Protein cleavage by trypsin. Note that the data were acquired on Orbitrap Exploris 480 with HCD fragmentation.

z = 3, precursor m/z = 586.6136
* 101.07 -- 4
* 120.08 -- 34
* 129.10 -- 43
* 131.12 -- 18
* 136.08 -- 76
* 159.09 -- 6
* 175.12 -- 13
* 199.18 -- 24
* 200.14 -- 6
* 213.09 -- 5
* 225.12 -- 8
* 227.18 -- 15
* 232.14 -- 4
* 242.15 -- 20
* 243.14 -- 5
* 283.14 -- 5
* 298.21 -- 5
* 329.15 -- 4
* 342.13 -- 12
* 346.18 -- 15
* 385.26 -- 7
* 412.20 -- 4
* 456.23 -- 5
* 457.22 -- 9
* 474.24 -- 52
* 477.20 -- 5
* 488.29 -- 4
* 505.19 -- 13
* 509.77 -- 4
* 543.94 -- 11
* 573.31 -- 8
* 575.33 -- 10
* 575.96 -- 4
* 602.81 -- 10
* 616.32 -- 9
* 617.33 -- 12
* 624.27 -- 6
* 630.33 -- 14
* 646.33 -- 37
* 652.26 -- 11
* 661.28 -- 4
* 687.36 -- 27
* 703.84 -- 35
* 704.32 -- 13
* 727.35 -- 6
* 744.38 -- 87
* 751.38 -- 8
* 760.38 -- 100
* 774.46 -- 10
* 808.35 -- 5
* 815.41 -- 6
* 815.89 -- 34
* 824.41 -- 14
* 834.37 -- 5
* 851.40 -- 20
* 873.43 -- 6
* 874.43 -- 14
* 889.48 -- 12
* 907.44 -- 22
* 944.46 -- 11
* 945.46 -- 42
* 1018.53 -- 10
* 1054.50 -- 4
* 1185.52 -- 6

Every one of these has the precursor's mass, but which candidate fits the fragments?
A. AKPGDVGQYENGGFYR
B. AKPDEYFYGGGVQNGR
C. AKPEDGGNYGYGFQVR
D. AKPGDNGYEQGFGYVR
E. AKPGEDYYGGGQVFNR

Option B: AKPDEYFYGGGVQNGR.

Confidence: 99%
Peak labels: 101.07: immonium Q, 120.08: immonium F, 136.08: immonium Y, 175.12: y1, 200.14: b2, 213.09: int PD, 232.14: y2, 342.13: int PDE, 346.18: y3, 456.23: y4-H2O, 457.22: y4-NH3, 474.24: y4, 505.19: int PDEY, 573.31: y5, 630.33: y6, 652.26: int PDEYF, 687.36: y7, 704.32: b6, 727.35: y8-NH3, 744.38: y8, 834.37: b7-NH3, 851.40: b7, 907.44: y9, 1054.50: y10, 1185.52: b11